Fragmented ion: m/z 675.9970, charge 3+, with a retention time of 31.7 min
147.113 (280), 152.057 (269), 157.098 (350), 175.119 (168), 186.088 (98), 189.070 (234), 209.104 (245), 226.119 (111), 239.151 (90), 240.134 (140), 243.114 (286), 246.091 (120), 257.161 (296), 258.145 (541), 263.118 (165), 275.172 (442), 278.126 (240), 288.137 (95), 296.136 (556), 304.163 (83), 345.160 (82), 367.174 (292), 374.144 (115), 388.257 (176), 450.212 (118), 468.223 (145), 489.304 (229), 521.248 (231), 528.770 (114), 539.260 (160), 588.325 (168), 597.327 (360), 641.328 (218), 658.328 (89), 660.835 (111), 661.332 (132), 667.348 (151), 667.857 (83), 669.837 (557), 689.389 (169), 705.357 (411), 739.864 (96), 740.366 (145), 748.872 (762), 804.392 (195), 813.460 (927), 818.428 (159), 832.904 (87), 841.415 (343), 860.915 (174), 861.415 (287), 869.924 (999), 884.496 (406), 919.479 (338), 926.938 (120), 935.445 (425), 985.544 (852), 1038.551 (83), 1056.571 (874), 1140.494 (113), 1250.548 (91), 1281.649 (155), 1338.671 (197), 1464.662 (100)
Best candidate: GVMGGQSAGPQHTEAETIQK [very strong]
Mods: none
Precursor mass error: +5.2 ppm
Matched intensity: 57%
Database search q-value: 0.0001
Species: Homo sapiens
Precursor neutral mass: 2024.969 Da
Residues whose order the peaks leave open: G1-V2, G5-Q6, P10-Q11, A15-E16
Labelled peaks: 147.11 -> y1; 157.10 -> b2; 186.09 -> internal GQ; 189.07 -> internal MG; 226.12 -> internal PQ; 246.09 -> internal MGG; 257.16 -> y2-H2O; 258.15 -> y2-NH3; 275.17 -> y2; 288.14 -> b3; 345.16 -> b4; 367.17 -> internal QHT; 388.26 -> y3; 489.30 -> y4; 528.77 -> y9++; 641.33 -> y11++; 660.84 -> y12-H2O++; 661.33 -> y12-H2O++ isotope; 669.84 -> y12++; 689.39 -> y6; 705.36 -> y13++; 739.86 -> y14-H2O++; 740.37 -> y14-NH3++; 748.87 -> y14++; 804.39 -> y15-NH3++; 818.43 -> y7; 832.90 -> y16-NH3++; 841.42 -> y16++; 860.92 -> y17-H2O++; 861.42 -> y17-NH3++; 869.92 -> y17++; 919.48 -> y8; 926.94 -> y18-NH3++; 935.45 -> y18++; 1281.65 -> y11; 1338.67 -> y12

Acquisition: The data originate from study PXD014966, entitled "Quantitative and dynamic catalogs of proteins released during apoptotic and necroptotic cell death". Sample source (organism): Homo sapiens. The sample: time: 3 h; method: label-free. The digestion used trypsin. Precursors were fragmented using HCD.